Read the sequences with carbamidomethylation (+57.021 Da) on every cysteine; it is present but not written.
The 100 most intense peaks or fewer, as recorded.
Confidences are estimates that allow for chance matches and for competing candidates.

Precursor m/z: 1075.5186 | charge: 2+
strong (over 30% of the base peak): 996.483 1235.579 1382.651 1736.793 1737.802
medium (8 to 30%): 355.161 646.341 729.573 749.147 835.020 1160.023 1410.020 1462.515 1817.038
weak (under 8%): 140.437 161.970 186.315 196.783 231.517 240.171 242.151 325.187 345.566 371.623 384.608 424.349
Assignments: 646.341 y6+ | 1235.579 y11+ | 1382.651 y12+ | 1736.793 y15+ | 242.151 b2+ | 325.187 b3-H2O+ | 355.161 internal PEQ | 1737.802 y15+ M+1
Best match: LQTAPEQFPSEEFPVSESK
Confidence in the match: 0.90
Not ruled out: nothing close
Mods: none
Elemental formula: C96H144N22O34
Calculated mass: 2149.0215 Da
Error: +0.5 ppm
Bond coverage: 5 of 18
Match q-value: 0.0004
Organism: Mus musculus
Order taken from the database: L1-Q2, T3-A4, P5-Q7, P9-F13, P14-K19

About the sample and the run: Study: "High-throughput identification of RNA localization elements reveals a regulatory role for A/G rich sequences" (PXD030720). Sample origin: Mus musculus. The sample: material: RNA pull-down eluate from differentiated neuronal cell lysate; extract: desthiobiotinylated RNA affinity purification. The protease here was trypsin. MS used: Q Exactive HF. The peak lists were processed by MaxQuant, which moves fragments of known charge to their 1+ m/z.